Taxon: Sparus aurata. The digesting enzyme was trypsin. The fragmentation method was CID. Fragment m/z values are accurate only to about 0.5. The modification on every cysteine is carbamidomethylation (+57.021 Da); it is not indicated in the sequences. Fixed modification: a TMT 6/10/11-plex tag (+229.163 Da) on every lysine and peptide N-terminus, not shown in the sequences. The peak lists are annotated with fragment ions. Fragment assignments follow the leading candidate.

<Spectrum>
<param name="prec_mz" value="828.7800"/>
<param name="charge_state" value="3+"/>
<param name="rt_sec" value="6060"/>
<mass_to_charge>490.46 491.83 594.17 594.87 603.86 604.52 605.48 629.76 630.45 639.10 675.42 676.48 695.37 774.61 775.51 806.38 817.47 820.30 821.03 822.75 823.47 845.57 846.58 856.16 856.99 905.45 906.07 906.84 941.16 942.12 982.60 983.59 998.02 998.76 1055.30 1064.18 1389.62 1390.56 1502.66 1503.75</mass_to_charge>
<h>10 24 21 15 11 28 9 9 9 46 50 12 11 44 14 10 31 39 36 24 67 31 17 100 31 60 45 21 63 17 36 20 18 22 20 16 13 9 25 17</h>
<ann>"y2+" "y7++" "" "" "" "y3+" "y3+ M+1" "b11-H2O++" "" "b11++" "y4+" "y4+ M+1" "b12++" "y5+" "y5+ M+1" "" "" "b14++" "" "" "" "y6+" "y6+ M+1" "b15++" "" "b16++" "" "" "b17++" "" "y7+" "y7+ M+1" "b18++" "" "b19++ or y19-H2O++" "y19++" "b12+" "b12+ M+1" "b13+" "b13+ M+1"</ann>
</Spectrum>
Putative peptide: QTAGNSCGTVALLHAVANNK (prob. 0.90)
Molecular formula: C99[13C]8H180N30[15N]2O33S
Monoisotopic mass: 2483.3320 Da
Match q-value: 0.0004
Taxon: Sparus aurata
Residues whose order the peaks leave open: T2-A11, N19-K20